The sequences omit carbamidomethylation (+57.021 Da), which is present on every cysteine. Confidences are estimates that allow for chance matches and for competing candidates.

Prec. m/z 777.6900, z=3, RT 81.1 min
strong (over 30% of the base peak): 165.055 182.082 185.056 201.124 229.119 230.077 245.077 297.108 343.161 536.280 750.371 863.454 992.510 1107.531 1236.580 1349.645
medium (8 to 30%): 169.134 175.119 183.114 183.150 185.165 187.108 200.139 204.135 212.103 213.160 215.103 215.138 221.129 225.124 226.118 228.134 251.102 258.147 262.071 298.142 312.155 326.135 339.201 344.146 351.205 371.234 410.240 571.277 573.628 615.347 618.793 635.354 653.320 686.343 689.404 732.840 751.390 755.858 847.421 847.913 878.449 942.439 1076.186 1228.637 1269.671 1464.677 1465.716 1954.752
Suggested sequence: VDLAHVDLEDELDNIDLDDY 99%
Modifications: none
Formula: C100H151N23O41
Calculated monoisotopic mass: 2330.0438 Da
Mass error: +1.9 ppm
Precursor neutral mass: 2330.048 Da
Residues whose order the peaks leave open: V1-D2, L3-H5, N14-D18
Peak assignments: y_1 at 182.08; a_2 at 187.11; b_2 at 215.10; y_2 at 297.11; internal LDN at 343.16; internal DLD at 344.15; b_5 at 536.28; b_11 2+ at 618.79; b_6 at 635.35; b_13 2+ at 732.84; b_7 at 750.37; b_8 at 863.45; b_9 at 992.51; b_10 at 1107.53; b_11 at 1236.58; b_12 at 1349.65; b_13 at 1464.68

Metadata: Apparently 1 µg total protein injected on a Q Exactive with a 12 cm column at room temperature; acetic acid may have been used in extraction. The peptides come from proteins digested with trypsin. How were the ions fragmented? By HCD.